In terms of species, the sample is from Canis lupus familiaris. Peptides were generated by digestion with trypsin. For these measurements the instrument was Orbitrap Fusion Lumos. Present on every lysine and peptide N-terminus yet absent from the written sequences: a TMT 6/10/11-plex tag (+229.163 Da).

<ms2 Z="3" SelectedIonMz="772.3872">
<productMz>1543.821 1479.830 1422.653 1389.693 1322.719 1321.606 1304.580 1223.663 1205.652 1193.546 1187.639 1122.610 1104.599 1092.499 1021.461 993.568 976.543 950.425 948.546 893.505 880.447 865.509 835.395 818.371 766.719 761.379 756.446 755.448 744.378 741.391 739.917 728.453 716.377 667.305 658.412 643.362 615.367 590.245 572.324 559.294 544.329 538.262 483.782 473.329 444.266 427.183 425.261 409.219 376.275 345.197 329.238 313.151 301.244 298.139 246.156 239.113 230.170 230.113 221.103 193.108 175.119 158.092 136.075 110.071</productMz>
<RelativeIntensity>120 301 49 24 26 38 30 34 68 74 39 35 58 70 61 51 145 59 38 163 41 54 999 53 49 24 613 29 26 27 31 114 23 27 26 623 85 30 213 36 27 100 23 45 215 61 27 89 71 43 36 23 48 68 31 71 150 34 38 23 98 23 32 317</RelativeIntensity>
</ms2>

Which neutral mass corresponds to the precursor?
The value is 2314.140 Da, the product of (m/z − 1.00728) and 3.

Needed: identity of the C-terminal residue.
That is arginine (R).

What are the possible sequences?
{"VDQALHTQTAADPAEEYAR": "almost certain"}

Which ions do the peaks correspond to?
110.071 (immonium H), 136.075 (immonium Y), 158.092 (y1-NH3), 175.119 (y1), 221.103 (int. HT-H2O), 230.113 (int. TQ), 230.170 (tag ion), 239.113 (int. HT), 246.156 (y2), 298.139 (int. PAE), 301.244 (a1), 329.238 (b1), 409.219 (y3), 427.183 (int. PAEE), 444.266 (b2), 538.262 (y4), 544.329 (a3), 572.324 (b3), 590.245 (int. PAEEY), 615.367 (a4), 643.362 (b4), 667.305 (y5), 728.453 (a5), 756.446 (b5), 766.719 (p-NH3(3+)), 818.371 (y7-NH3), 835.395 (y7), 865.509 (a6), 880.447 (b15-H2O(2+)), 893.505 (b6), 950.425 (y8), 976.543 (b7-H2O), 1021.461 (y9), 1092.499 (y10), 1104.599 (b8-H2O), 1122.610 (b8), 1193.546 (y11), 1205.652 (b9-H2O), 1223.663 (b9), 1304.580 (y12-NH3), 1321.606 (y12), 1422.653 (y13)

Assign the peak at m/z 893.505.
What appears at m/z 893.505 is b6, namely the first 6 residues (VDQALH), charge 1+.

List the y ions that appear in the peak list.
y1, y2, y3, y4, y5, y7, y8, y9, y10, y11, y12 and y13.